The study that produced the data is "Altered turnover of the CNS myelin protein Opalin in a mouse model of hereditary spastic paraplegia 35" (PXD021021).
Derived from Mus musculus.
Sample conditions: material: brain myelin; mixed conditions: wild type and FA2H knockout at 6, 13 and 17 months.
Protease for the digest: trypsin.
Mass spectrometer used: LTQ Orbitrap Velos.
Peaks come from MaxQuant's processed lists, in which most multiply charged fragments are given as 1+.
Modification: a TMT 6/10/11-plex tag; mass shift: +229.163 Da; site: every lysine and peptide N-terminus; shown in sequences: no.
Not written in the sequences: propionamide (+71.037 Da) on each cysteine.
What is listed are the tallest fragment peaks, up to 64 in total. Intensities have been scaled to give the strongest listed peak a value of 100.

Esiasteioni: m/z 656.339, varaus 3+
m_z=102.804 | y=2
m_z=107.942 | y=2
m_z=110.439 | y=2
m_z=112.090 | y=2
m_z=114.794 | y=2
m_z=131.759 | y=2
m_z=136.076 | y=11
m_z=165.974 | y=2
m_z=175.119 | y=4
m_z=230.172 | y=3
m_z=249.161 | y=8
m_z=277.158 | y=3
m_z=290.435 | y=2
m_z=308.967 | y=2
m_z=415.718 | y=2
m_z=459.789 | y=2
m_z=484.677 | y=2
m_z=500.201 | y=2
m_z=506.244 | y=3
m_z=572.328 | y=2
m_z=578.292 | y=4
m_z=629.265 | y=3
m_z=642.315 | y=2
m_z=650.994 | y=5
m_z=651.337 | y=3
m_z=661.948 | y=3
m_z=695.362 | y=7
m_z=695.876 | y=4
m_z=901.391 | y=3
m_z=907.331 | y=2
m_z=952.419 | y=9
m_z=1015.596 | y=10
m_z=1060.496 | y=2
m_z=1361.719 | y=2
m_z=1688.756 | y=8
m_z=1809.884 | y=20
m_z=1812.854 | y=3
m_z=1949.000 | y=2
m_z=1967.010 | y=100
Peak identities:
y1	175.119
intact tag	230.172
b7^2+	572.328
y5	578.292
b9^2+	695.362
y9	952.419
b5	1015.596
parent	1967.010
Leading candidate: GKQQDGAMDSSQTR - 90%
PTMs: only the fixed ones; Monoisotopic mass: 1965.9944 Da; Explained intensity: 55%; Backbone bonds with an ion: 4 of 13; Neutral mass: 1965.995 Da